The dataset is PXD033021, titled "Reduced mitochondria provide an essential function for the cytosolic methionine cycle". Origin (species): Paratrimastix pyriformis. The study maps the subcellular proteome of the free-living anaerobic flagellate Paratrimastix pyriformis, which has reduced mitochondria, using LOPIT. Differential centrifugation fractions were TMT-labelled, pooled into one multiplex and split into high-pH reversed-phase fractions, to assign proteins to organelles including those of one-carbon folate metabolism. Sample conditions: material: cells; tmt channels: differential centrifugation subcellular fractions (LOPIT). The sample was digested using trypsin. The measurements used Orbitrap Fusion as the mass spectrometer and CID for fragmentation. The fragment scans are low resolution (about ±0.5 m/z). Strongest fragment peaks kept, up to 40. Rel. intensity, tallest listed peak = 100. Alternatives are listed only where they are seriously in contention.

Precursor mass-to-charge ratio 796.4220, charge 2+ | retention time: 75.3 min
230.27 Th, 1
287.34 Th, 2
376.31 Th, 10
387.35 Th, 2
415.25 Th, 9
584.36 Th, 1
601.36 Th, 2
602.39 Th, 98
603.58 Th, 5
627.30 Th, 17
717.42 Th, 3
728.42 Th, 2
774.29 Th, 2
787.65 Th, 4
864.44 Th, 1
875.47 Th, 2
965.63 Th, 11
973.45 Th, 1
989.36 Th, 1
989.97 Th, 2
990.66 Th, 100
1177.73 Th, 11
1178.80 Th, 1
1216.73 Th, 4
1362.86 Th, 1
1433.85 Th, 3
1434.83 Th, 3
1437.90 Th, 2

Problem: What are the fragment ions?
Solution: y1 = 376.31, y3 = 602.39, y4 = 717.42, y6 = 965.63, y8 = 1177.73, b1 = 287.34, b2 = 415.25, b4 = 627.30, b5 = 728.42, b6 = 875.47, b7 = 990.66, b9 = 1216.73, b7-17 = 973.45, a2 = 387.35, p-18(2+) = 787.65, y3 iso1 = 603.58, y8 iso1 = 1178.80

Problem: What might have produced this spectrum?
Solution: [TMT6plex]-GQPDTFDPEK[TMT6plex], firm, 99%